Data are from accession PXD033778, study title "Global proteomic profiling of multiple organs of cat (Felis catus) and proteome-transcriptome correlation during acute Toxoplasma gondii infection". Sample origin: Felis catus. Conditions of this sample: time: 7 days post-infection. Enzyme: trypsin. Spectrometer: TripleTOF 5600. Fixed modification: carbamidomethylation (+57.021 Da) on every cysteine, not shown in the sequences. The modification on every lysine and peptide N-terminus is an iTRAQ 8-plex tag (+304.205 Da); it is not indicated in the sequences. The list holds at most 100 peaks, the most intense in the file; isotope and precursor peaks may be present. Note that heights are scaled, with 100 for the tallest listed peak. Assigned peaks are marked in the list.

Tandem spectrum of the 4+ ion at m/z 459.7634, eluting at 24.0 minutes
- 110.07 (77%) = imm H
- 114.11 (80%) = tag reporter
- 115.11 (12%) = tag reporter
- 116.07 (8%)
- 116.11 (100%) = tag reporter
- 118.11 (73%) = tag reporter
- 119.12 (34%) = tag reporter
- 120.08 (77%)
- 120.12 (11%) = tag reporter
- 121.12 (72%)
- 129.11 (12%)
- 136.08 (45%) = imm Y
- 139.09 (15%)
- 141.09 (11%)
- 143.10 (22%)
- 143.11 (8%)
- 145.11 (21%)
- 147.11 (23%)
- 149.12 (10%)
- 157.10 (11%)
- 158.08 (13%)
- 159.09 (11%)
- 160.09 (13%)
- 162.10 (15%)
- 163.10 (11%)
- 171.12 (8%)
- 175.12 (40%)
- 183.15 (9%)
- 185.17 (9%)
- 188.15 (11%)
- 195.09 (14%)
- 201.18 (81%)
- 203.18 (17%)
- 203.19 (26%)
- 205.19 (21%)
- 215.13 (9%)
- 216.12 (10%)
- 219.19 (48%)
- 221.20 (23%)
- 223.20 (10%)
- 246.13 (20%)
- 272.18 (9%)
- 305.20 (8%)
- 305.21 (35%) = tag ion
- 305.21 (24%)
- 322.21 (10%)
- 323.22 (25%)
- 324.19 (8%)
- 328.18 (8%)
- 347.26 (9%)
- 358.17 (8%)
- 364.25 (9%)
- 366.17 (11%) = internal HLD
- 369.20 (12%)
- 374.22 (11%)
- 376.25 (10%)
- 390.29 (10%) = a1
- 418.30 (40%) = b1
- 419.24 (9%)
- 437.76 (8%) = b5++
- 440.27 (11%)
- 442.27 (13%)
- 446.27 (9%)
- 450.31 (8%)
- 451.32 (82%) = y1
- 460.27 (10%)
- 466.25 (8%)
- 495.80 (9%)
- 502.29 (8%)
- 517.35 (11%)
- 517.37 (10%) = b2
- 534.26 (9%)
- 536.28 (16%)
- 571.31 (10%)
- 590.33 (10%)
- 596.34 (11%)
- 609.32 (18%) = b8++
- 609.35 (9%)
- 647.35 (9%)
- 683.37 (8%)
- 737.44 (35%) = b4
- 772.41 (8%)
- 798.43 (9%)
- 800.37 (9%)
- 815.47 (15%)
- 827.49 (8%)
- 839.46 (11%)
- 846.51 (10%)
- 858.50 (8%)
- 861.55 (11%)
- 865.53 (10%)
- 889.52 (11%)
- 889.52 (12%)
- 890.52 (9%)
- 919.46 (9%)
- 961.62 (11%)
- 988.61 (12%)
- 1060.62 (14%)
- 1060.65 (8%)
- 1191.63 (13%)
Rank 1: IVYGHLDDPAK, probability 0.98
Molecular formula: C70[13C]14H134N20[15N]2O23
Calculated monoisotopic mass: 1835.0403 Da
Precursor mass error: -8.6 ppm
Share of listed intensity explained: 35%
Bonds covered: 6 of 10
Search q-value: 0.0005
From protein: Aconitate hydratase, mitochondrial (ACO2, A0ABI8ADN6)